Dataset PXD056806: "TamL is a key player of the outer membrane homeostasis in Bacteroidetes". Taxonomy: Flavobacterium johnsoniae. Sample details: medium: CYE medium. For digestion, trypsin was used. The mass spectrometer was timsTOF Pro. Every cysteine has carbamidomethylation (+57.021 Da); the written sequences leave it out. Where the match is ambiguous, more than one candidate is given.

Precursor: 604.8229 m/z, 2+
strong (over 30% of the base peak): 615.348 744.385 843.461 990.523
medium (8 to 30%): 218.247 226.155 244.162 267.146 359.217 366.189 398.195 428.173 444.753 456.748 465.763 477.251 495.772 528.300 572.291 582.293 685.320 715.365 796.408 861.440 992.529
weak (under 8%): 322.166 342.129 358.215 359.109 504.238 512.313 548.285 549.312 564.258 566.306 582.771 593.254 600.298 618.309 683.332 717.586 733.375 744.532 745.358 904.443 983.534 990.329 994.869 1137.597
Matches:
* AFFVESLGNPK (confidence 99%)
Mods: none | Formula: C57H85N13O16 | Theoretical neutral mass: 1207.6237 Da | Precursor error: +6.2 ppm | Intensity explained: 44% | Observed mass: 1207.631 Da
Peak labels: 226.155: y2-H2O, 244.162: y2, 358.215: y3, 495.772: y9++, 615.348: y6, 744.385: y7, 843.461: y8, 990.523: y9, 1137.597: y10